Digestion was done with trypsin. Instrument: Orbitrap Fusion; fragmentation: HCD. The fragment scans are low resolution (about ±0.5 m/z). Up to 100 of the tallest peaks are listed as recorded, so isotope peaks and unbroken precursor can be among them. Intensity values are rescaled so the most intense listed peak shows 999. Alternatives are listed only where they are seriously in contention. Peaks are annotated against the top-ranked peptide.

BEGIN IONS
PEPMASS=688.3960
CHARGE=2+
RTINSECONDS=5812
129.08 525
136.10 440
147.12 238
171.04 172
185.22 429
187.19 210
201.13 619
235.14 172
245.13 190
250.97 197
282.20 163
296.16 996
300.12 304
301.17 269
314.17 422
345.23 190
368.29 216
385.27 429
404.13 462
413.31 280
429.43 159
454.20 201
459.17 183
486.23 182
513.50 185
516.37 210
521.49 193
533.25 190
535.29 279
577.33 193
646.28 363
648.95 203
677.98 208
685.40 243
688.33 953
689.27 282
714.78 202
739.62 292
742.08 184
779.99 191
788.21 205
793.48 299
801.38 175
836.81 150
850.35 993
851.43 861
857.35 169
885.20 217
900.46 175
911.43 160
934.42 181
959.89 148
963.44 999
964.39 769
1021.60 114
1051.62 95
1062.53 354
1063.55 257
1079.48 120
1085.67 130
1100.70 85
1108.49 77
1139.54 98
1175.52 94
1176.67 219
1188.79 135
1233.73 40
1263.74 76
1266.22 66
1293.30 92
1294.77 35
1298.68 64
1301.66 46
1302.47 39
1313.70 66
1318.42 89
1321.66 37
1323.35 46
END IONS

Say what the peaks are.
y9 at 963.44 | b3-H2O at 296.16 | y8 at 850.35 | y9 isotope at 964.39 | b2 at 201.13 | y1-H2O at 129.08 | y4 at 404.13 | a4 at 385.27 | b3 at 314.17 | y6 at 646.28 | y10 at 1062.53 | y7 at 793.48 | b4 at 413.31 | y10 isotope at 1063.55 | y1 at 147.12 | y5 at 533.25 | y11 at 1175.52

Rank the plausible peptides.
LSLVLGFLEADAK - 99%

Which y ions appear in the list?
y1, y4, y5, y6, y7, y8, y9, y10 and y11.

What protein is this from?
DNA (cytosine-5)-methyltransferase (XELAEV_18021625mg, A0A974D9W2), residues 38 to 50 (shared; other genes: 1).

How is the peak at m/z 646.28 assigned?
The peak at m/z 646.28 comes from y6, that is, the last 6 residues (LEADAK), charge 1+.

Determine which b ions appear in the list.
b2, b3 and b4.